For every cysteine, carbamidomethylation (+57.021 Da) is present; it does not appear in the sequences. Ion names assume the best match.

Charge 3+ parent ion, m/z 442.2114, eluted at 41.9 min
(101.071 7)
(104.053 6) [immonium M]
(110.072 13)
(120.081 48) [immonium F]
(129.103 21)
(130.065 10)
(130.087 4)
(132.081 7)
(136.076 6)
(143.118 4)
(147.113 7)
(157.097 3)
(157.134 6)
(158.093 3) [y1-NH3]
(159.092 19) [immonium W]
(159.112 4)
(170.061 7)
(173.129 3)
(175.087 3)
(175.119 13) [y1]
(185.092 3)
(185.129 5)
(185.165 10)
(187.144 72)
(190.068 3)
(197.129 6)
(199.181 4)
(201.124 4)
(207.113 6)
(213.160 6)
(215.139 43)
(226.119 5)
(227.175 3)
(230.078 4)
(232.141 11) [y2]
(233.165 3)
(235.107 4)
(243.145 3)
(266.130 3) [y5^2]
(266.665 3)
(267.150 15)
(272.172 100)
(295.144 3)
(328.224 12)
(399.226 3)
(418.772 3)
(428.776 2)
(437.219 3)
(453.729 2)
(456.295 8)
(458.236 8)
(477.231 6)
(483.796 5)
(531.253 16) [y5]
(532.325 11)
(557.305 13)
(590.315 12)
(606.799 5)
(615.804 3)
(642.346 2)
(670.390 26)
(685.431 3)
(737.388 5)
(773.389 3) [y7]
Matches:
1. WSFMNKPSDGR 90%
Elemental formula: C58H85N17O17S
Intensity explained: 18%
Backbone bonds with an ion: 4 of 10
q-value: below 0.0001
Protein match: NADH dehydrogenase [ubiquinone] flavoprotein 1, mitochondrial (Ndufv1, Q91YT0)
Position in protein: 99-109
Neutral mass: 1323.612 Da
Further peaks fit a co-eluting peptide: TLLVADPR/2 at m/z 442.77, with 215.139 is b2 | 272.172 is y2 | 328.224 is b3 | 458.236 is y4 | 557.305 is y5 | 670.390 is y6

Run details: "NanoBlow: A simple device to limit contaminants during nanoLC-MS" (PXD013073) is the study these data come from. The material is from Mus musculus. Sample details: material: brain tryptic digest; dose: 100 ng peptide injected. Protease for the digest: trypsin. Instrument: Q Exactive; fragmentation: HCD.